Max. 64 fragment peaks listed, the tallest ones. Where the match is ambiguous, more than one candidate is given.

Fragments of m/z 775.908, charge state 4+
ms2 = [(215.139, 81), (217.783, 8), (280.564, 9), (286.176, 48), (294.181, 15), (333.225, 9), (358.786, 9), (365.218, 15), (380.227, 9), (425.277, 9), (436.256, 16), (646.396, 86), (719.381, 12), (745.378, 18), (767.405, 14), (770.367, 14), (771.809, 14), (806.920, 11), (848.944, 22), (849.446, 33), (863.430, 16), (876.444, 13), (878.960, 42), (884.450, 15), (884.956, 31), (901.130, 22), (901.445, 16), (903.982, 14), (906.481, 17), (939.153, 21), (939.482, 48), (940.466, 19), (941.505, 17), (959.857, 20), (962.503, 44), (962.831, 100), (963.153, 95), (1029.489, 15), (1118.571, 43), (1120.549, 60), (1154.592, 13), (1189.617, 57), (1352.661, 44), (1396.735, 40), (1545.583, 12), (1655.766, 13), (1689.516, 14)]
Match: TIALNGVEDVRTVLEHYALEDDPLAAFK via the M+1 peak - 85%
Modified residues: none
Cleavages seen: 12 of 27
From protein: Mitochondrial import inner membrane translocase subunit TIM50 (TIMM50, Q3ZCQ8)
Residues: 285-312
Protein's organism: Homo sapiens
Measured neutral mass: 3099.603 Da (M+1 peak)
Explained peaks:
215.139: b2
286.176: b3
294.181: y2
365.218: y3
436.256: y4
646.396: y6
745.378: y13(2+)
876.444: y8
901.130: y24(3+)
962.503: y26(3+)
962.831: y26(3+) iso1
1118.571: y10
1189.617: y11
1352.661: y12

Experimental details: The sample under study is from Homo sapiens. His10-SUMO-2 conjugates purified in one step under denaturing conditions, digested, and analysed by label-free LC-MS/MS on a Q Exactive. The sample: strain: U2OS; treatment: hydroxyurea; time: 24 h; extract: His10-SUMO-2 conjugate purification (denaturing). enzyme=trypsin. Fragmentation was carried out by HCD.